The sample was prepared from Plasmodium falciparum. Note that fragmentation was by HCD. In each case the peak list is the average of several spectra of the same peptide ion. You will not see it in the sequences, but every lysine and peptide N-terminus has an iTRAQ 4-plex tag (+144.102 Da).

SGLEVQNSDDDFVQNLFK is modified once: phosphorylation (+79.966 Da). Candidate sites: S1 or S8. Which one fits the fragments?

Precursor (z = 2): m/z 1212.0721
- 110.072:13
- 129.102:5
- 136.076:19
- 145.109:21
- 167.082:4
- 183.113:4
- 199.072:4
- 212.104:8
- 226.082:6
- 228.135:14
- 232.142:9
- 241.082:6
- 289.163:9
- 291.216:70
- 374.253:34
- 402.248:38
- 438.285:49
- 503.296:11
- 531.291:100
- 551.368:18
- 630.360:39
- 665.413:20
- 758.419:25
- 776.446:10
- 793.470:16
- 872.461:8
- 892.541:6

Localization to S8 is in line with b3 at 402.248, b4 at 531.291 and b5 at 630.360; localization to S1 is not. The modification resides on S8; written in full, SGLEVQNS[Phospho]DDDFVQNLFK.

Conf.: 0.99
What each peak is: {"531.291": "b4", "291.216": "y1", "438.285": "y2", "630.360": "b5", "402.248": "b3", "374.253": "a3", "758.419": "b6", "145.109": "intact tag", "665.413": "y4", "551.368": "y3", "793.470": "y5", "228.135": "int. VQ", "503.296": "a4", "776.446": "y5-NH3", "289.163": "b2", "232.142": "b1", "872.461": "b7", "892.541": "y6"}